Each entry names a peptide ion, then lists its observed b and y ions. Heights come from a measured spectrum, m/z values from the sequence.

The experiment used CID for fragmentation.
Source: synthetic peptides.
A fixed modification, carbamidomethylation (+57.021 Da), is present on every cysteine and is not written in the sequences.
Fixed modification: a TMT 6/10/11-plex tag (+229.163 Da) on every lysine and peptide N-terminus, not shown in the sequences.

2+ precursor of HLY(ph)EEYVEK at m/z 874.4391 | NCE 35
367.229, 0.520 "b1"
376.276, 1.000 "y1"
448.750, 0.010 "y5^2"
480.313, 0.490 "b2"
491.218, 0.020 "b5^2"
505.318, 0.910 "y2"
513.271, 0.010 "y6^2"
572.749, 0.070 "b6^2"
604.387, 0.390 "y3"
622.284, 0.010 "b7^2"
634.786, 0.010 "y7^2"
686.805, 0.070 "b8^2"
723.343, 0.290 "b3"
767.450, 0.690 "y4"
852.385, 0.690 "b4"
896.493, 0.400 "y5"
981.428, 0.590 "b5"
1025.535, 0.290 "y6"
1144.491, 0.440 "b6"
1243.560, 0.570 "b7"
1268.565, 0.370 "y7"
1372.602, 0.590 "b8"
1381.649, 0.520 "y8"

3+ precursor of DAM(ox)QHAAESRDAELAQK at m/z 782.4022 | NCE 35
376.276, 0.200 "y1"
623.851, 1.000 "y9^2"
688.456, 0.400 "y4"
729.336, 0.600 "b11^2"
764.854, 0.600 "b12^2"
888.535, 0.200 "y6"
1001.005, 0.200 "y16^2"
1099.504, 0.200 "b8"

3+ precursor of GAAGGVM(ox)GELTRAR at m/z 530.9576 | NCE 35
308.698, 0.333 "y5^2"
486.287, 0.333 "b4"
543.309, 0.667 "b5"
642.377, 1.000 "b6"
708.877, 0.333 "b13^2"

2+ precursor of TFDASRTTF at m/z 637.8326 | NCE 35
267.134, 0.020 "y2"
331.218, 0.060 "b1"
454.245, 0.140 "b6^2"
478.286, 0.050 "b2"
504.769, 0.040 "b7^2"
524.283, 0.040 "y4"
555.293, 0.110 "b8^2"
593.313, 1.000 "b3"
611.315, 0.040 "y5"
664.350, 0.130 "b4"
682.352, 0.910 "y6"
751.382, 0.070 "b5"
797.379, 0.060 "y7"
944.447, 0.130 "y8"

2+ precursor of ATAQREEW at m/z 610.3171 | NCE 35
205.097, 0.038 "y1"
301.207, 0.135 "b1"
374.175, 0.019 "y5^2"
379.230, 0.269 "b5^2"
402.255, 0.115 "b2"
443.751, 0.289 "b6^2"
473.292, 0.173 "b3"
508.272, 1.000 "b7^2"
619.283, 0.058 "y4"
747.342, 0.038 "y5"
818.379, 0.096 "y6"
919.427, 0.212 "y7"
1015.537, 0.019 "b7"

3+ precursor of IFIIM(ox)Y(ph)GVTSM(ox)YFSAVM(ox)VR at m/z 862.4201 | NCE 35
274.187, 0.065 "y2"
339.684, 0.026 "y6^2"
343.254, 0.130 "b1"
413.218, 0.026 "y7^2"
421.223, 0.662 "y3"
490.323, 0.143 "b2"
494.750, 0.039 "y8^2"
520.291, 0.532 "y4"
568.267, 0.143 "y9^2"
591.328, 0.416 "y5"
603.407, 0.234 "b3"
611.783, 0.195 "y10^2"
662.307, 0.299 "y11^2"
678.360, 0.922 "y6"
711.841, 0.377 "y12^2"
716.491, 0.584 "b4"
740.352, 0.221 "y13^2"
825.429, 1.000 "y7"
861.867, 0.013 "y14^2"
863.526, 0.013 "b5"
935.385, 0.156 "y15^2"
988.492, 0.714 "y8"
991.927, 0.117 "y16^2"
1048.469, 0.130 "y17^2"
1106.556, 0.312 "b6"
1122.003, 0.091 "y18^2"
1135.527, 0.156 "y9"
1163.577, 0.182 "b7"
1222.559, 0.195 "y10"
1262.646, 0.558 "b8"
1323.607, 0.104 "y11"
1363.693, 0.247 "b9"
1422.676, 0.026 "y12"
1450.725, 0.052 "b10"
1479.697, 0.026 "y13"
1597.761, 0.026 "b11"
1907.893, 0.026 "b13"

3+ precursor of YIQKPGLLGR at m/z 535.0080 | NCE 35
173.116, 0.010 "y3^2"
175.119, 0.100 "y1"
232.140, 0.020 "y2"
306.695, 0.020 "y6^2"
345.224, 0.040 "y3"
393.234, 0.200 "b1"
458.309, 0.020 "y4"
485.324, 0.110 "y7^2"
496.321, 1.000 "b4^2"
506.318, 0.160 "b2"
515.330, 0.070 "y5"
544.847, 0.020 "b5^2"
549.353, 0.180 "y8^2"
573.358, 0.430 "b6^2"
605.895, 0.590 "y9^2"
612.383, 0.600 "y6"
629.900, 0.940 "b7^2"
634.376, 0.130 "b3"
686.442, 0.700 "b8^2"
714.953, 0.590 "b9^2"
969.641, 0.020 "y7"
991.634, 0.020 "b4"
1097.699, 0.010 "y8"

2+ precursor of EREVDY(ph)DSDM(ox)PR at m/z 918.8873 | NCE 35
272.172, 0.020 "y2"
359.213, 0.030 "b1"
419.207, 0.260 "y3"
515.314, 0.050 "b2"
534.234, 0.020 "y4"
621.266, 0.310 "y5"
644.357, 0.060 "b3"
709.787, 0.020 "b9^2"
736.293, 0.020 "y6"
739.784, 0.050 "y11^2"
743.425, 0.070 "b4"
783.305, 0.030 "b10^2"
831.831, 0.040 "b11^2"
858.452, 1.000 "b5"
979.323, 0.520 "y7"
1094.350, 0.050 "y8"
1101.482, 0.030 "b6"
1193.418, 0.050 "y9"
1216.508, 0.510 "b7"
1303.541, 0.020 "b8"
1322.461, 0.020 "y10"
1418.567, 0.480 "b9"
1478.562, 0.020 "y11"
1565.603, 0.040 "b10"

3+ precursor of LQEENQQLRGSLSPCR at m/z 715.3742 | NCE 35
316.663, 0.012 "y5^2"
343.254, 0.186 "b1"
360.179, 0.012 "y6^2"
432.202, 0.140 "y3"
466.740, 0.035 "y8^2"
471.313, 0.221 "b2"
519.234, 0.151 "y4"
523.282, 0.058 "y9^2"
587.311, 0.035 "y10^2"
600.355, 0.349 "b3"
632.318, 0.081 "y5"
651.341, 0.081 "y11^2"
684.875, 0.768 "b9^2"
708.362, 0.186 "y12^2"
719.350, 0.035 "y6"
729.398, 0.337 "b4"
756.902, 0.198 "b11^2"
772.884, 0.430 "y13^2"
776.372, 0.453 "y7"
813.444, 0.302 "b12^2"
837.405, 0.221 "y14^2"
843.441, 0.360 "b5"
856.960, 1.000 "b13^2"
901.434, 0.465 "y15^2"
905.486, 0.023 "b14^2"
971.500, 0.442 "b6"
985.502, 0.442 "b15^2"
1099.558, 0.105 "b7"
1212.642, 0.047 "b8"

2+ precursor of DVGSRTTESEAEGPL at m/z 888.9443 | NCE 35
286.176, 0.020 "y3"
345.197, 0.120 "b1"
444.266, 0.030 "b2"
501.287, 0.020 "b3"
538.283, 0.090 "b8^2"
581.799, 0.040 "b9^2"
588.319, 0.020 "b4"
646.320, 0.310 "b10^2"
681.839, 0.260 "b11^2"
702.330, 0.030 "y7"
744.420, 0.040 "b5"
746.360, 1.000 "b12^2"
774.871, 0.530 "b13^2"
823.397, 0.230 "b14^2"
831.373, 0.030 "y8"
845.468, 0.020 "b6"
946.516, 0.010 "b7"
1075.558, 0.100 "b8"
1162.590, 0.020 "b9"
1189.570, 0.010 "y11"
1276.602, 0.020 "y12"
1291.633, 0.090 "b10"
1333.623, 0.060 "y13"
1362.670, 0.060 "b11"
1432.691, 0.160 "y14"
1491.712, 0.100 "b12"
1548.734, 0.110 "b13"

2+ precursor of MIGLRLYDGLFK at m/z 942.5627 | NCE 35
361.211, 0.020 "b1"
376.276, 0.080 "y1"
474.295, 0.020 "b2"
523.344, 0.050 "y2"
531.316, 0.010 "b3"
596.341, 0.040 "b8^2"
636.428, 0.010 "y3"
644.400, 0.010 "b4"
681.394, 0.010 "b10^2"
693.450, 0.900 "y4"
705.919, 0.010 "y10^2"
754.928, 0.020 "b11^2"
762.461, 0.020 "y11^2"
800.501, 0.030 "b5"
808.477, 0.030 "y5"
913.585, 0.020 "b6"
971.540, 0.020 "y6"
1076.649, 0.030 "b7"
1084.624, 0.030 "y7"
1191.676, 1.000 "b8"
1248.697, 0.010 "b9"
1361.781, 0.030 "b10"
1410.831, 0.030 "y10"
1508.850, 0.050 "b11"
1523.915, 0.010 "y11"